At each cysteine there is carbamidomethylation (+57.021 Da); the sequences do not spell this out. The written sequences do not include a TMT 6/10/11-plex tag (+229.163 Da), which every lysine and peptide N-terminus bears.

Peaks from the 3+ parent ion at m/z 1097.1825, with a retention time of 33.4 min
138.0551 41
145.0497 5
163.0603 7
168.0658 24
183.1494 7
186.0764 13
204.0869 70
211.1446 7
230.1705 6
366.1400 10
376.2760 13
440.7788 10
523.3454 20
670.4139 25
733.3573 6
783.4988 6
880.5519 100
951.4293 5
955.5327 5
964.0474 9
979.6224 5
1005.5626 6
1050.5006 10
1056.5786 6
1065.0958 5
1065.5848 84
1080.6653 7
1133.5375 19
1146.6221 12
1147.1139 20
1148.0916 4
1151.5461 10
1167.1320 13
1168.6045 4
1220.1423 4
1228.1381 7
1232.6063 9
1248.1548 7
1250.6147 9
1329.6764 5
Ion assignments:
ox HexNAc fragment: 138.0551
ox HexNAc-2H2O: 168.0658
PL-CO internal: 183.1494
ox HexNAc-H2O: 186.0764
ox HexNAc: 204.0869
PL internal: 211.1446
intact tag: 230.1705
ox HexHexNAc: 366.1400
y1: 376.2760
y5(2+): 440.7788
y2: 523.3454
y3: 670.4139
y4: 783.4988
y5: 880.5519
Y0(2+): 964.0474
y6: 979.6224
Y1(2+): 1065.5848
y7: 1080.6653
Y2(2+): 1167.1320
Y3(2+): 1248.1548
Matches: {"ANDSMVTVPLFFK plus an N-glycan near 1362 Da; its composition is open": "very likely"}
Observed mass: 3288.526 Da

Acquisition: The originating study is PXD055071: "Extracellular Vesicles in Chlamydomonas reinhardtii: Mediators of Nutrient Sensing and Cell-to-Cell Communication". The sample was sourced from Chlamydomonas reinhardtii. Experimental condition: material: extracellular vesicles from culture medium. Digestion: trypsin. These are HCD spectra acquired on Orbitrap Fusion.